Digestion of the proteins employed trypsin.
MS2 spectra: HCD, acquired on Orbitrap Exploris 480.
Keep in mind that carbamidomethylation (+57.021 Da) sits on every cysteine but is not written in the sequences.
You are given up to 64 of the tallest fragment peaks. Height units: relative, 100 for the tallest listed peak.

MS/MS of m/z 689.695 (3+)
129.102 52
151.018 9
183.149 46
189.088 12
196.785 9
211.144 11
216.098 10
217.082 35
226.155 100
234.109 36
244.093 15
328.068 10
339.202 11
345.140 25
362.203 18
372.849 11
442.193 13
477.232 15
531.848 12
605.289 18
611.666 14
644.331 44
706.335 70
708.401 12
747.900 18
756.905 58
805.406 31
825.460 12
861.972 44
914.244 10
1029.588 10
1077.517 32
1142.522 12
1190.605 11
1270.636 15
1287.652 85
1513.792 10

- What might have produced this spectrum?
  TDQPIPKPIGSQVTQDSQK (0.99)

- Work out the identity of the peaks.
  226.155  internal PK
1287.652  y12
706.335  y6
756.905  y14²⁺
129.102  y1-H2O
183.149  internal PI-CO
644.331  y12²⁺
861.972  y16²⁺
217.082  b2
1077.517  y10
805.406  y7
345.140  b3
605.289  y5
362.203  y3
747.900  y14-H2O²⁺
1270.636  y12-NH3
244.093  internal DQ
477.232  y4
442.193  b4
189.088  a2
211.144  internal PI
339.202  internal QPI
1190.605  y11
216.098  internal SQ

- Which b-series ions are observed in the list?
  b2, b3 and b4.

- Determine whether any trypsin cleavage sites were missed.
  It has none.